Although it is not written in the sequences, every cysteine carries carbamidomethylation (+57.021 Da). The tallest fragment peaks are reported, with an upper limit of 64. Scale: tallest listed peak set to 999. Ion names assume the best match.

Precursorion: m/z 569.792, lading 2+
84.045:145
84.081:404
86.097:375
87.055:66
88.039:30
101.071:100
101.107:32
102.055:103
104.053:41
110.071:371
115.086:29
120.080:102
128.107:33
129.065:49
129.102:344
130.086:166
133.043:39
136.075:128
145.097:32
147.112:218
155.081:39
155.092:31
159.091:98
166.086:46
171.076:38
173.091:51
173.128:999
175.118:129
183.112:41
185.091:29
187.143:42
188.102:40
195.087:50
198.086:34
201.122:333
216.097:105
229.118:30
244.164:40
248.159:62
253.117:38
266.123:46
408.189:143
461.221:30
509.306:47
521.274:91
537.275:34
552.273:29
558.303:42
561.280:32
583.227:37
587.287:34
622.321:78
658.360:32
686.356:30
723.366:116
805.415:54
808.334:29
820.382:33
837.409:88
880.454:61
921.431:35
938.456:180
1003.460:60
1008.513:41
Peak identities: 147.112 = y1 +K, 248.159 = y2 +T, 408.189 = y3 +C, 521.274 = y4 +L, 622.321 = y5 +T, 723.366 = y6 +T, 837.409 = y7 +N, 938.456 = y8 +T, 201.122 = b2 +SI, 129.102 = y1-H2O, 130.086 = y1-NH3, 820.382 = y7-NH3, 921.431 = y8-NH3, 461.221 = y8-NH3++, 183.112 = b2-H2O, 173.128 = a2, 561.280 = precursor-NH3++, 188.102 = int TN-CO, 198.086 = int TN-H2O, 216.097 = int TN, 84.081 = imm(K-NH3), 86.097 = imm(L/I), 87.055 = imm(N), 101.107 = imm(K), 133.043 = imm(C(cam))
Peptide candidates:
- SITNTTLCTK (prob. 99%)
Mods: only the fixed ones; Monoisotopic mass: 1137.5700 Da; Share of listed intensity explained: 63%; Bond coverage: 8 of 9; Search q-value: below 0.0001; Measured neutral mass: 1137.569 Da

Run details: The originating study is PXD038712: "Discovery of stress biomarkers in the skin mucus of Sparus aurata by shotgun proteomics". This one is from Sparus aurata. Sample details: material: skin mucus; treatment: hypoxia. Digest: trypsin. Data were collected on Q Exactive.